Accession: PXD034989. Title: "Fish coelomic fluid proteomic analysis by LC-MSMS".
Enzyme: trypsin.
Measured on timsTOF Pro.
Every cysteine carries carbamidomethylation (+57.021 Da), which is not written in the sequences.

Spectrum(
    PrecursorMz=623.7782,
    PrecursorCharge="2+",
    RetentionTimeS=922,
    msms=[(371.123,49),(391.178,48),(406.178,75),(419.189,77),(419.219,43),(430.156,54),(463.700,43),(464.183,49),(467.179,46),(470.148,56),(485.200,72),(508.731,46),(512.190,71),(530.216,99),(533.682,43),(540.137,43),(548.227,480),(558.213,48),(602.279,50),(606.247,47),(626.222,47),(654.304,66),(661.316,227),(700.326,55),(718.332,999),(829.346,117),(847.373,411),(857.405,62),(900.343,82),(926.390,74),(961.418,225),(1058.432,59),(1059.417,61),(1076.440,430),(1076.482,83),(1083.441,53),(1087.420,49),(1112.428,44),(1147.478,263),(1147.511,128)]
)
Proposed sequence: VADNEGLEEDR [99%]
Elemental formula: C49H79N15O23; Monoisotopic mass: 1245.5473 Da; Mass error: -4.4 ppm; Explained intensity: 69%; Bond coverage: 8 of 10; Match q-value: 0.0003; Protein match: Cadherin domain-containing protein (A0A8C9ZDM0); Location: 543-553; Order not shown by the fragments: E9-R11
Annotated peaks: 419.189: y(3), 548.227: y(4), 661.316: y(5), 718.332: y(6), 847.373: y(7), 961.418: y(8), 1076.440: y(9), 1147.478: y(10), 530.216: y(4)-H2O, 700.326: y(6)-H2O, 1058.432: y(9)-H2O, 1059.417: y(9)-NH3, 512.190: b(5)-NH3, 430.156: internal ADNE